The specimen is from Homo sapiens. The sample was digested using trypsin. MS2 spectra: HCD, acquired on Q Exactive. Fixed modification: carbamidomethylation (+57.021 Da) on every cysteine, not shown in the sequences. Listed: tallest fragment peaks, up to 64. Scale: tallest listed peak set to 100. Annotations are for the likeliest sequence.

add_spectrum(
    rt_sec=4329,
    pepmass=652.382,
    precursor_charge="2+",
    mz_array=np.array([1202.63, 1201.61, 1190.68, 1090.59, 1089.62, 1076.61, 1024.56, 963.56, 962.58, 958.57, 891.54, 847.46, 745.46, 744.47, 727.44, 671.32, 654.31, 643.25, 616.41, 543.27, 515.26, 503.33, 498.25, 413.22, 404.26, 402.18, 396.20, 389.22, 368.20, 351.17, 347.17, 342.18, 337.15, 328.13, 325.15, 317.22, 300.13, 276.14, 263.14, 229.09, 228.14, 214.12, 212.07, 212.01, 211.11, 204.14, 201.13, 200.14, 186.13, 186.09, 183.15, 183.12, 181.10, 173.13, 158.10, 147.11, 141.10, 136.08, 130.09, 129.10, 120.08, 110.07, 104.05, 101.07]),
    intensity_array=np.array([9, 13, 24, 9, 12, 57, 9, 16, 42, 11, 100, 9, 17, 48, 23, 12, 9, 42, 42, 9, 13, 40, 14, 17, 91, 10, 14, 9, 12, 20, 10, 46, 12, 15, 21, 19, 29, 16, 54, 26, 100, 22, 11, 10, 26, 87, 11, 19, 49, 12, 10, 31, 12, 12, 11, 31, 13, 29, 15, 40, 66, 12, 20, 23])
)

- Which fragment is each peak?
  147.11 [y1], 204.14 [y2], 317.22 [y3], 404.26 [y4], 503.33 [y5], 616.41 [y6], 744.47 [y7], 891.54 [y8], 962.58 [y9], 1076.61 [y10], 1190.68 [y11], 228.14 [b2], 342.18 [b3], 413.22 [b4], 129.10 [y1-H2O], 130.09 [y1-NH3], 186.13 [y2-H2O], 727.44 [y7-NH3], 211.11 [b2-NH3], 325.15 [b3-NH3], 396.20 [b4-NH3], 543.27 [b5-NH3], 671.32 [b6-NH3], 200.14 [a2], 158.10 [internal NA-CO], 173.13 [internal SI-CO], 183.12 [internal SI-H2O], 186.09 [internal NA], 201.13 [internal SI], 229.09 [internal NN], 276.14 [internal FQ], 347.17 [internal AFQ], 389.22 [internal FQL], 101.07 [immonium Q], 120.08 [immonium F]

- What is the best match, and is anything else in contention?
  1. INNAFQLVSIGK (0.99)

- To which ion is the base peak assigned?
  m/z 891.54 represents y8, namely the last 8 residues (FQLVSIGK), charge 1+.

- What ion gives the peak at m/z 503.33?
  m/z 503.33 is y5: the last 5 residues (VSIGK), charge 1+.

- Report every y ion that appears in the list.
  y1, y2, y3, y4, y5, y6, y7, y8, y9, y10 and y11.